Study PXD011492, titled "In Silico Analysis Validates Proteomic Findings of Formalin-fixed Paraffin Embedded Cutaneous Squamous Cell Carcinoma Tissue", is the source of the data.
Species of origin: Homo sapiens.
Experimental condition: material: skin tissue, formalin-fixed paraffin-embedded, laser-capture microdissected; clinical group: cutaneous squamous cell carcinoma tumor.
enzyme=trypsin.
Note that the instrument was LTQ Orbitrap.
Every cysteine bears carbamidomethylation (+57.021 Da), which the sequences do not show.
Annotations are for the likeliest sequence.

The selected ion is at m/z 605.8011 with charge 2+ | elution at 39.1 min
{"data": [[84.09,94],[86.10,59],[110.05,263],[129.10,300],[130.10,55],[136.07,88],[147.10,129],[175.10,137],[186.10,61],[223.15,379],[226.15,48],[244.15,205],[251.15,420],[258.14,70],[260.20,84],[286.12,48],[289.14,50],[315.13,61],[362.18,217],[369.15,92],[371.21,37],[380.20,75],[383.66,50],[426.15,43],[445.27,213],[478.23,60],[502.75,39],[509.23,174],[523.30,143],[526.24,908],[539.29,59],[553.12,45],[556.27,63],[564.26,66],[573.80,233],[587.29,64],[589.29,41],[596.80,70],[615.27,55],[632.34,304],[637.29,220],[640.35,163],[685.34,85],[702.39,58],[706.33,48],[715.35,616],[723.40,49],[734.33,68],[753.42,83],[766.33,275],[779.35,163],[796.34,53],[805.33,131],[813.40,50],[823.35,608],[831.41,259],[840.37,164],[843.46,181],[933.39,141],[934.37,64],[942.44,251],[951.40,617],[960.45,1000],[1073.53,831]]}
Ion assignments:
260.20 y2
445.27 y4
831.41 y7
960.45 y8
1073.53 y9
251.15 b2
509.23 b4
637.29 b5
766.33 b6
383.66 b6++
823.35 b7
951.40 b8
685.34 y6-NH3
813.40 y7-H2O
942.44 y8-H2O
362.18 b3-H2O
805.33 b7-H2O
933.39 b8-H2O
934.37 b8-NH3
223.15 a2
596.80 parent-H2O++
Leading candidate: HLEEQEGQLK [0.99]
Modifications: none
Calculated mass: 1209.5990 Da
Precursor mass error: -9.3 ppm
Bonds covered: 8 of 9
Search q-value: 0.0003
Taxon: Homo sapiens
Observed mass: 1209.588 Da